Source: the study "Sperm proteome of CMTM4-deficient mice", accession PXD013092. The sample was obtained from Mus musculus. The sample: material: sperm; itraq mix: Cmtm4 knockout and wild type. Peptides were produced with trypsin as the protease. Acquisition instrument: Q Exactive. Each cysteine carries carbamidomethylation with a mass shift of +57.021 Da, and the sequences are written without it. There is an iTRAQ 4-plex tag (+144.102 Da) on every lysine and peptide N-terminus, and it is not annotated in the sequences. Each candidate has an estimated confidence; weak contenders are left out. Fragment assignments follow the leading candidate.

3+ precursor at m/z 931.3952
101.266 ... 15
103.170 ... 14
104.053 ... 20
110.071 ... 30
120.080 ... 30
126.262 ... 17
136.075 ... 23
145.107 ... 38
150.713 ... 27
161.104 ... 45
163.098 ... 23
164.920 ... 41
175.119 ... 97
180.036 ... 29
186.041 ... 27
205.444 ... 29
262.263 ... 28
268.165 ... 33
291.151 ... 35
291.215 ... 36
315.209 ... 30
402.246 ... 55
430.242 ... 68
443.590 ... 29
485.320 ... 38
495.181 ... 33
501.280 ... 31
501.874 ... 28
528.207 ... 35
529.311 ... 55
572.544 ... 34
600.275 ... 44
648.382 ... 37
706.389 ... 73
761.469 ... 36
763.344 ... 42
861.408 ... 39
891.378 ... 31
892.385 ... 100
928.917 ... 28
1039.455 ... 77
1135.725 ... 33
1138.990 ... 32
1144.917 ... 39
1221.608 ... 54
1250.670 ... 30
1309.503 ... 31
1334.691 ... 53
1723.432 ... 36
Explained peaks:
* 175.119 = y1
* 495.181 = y3
* 861.408 = y7
* 600.275 = b3
* 763.344 = b4
* 892.385 = b5
* 1039.455 = b6
* 268.165 = internal PAV
* 104.053 = immonium M
* 120.080 = immonium F
* 136.075 = immonium Y
Sequence: YYEYEFMELACQCPAVVCCR
Est. probability: 0.90
PTMs: only the fixed ones | Precursor error: -2.0 ppm | Backbone bonds with an ion: 7 of 19 | Protein's organism: Mus musculus | Observed mass: 2791.164 Da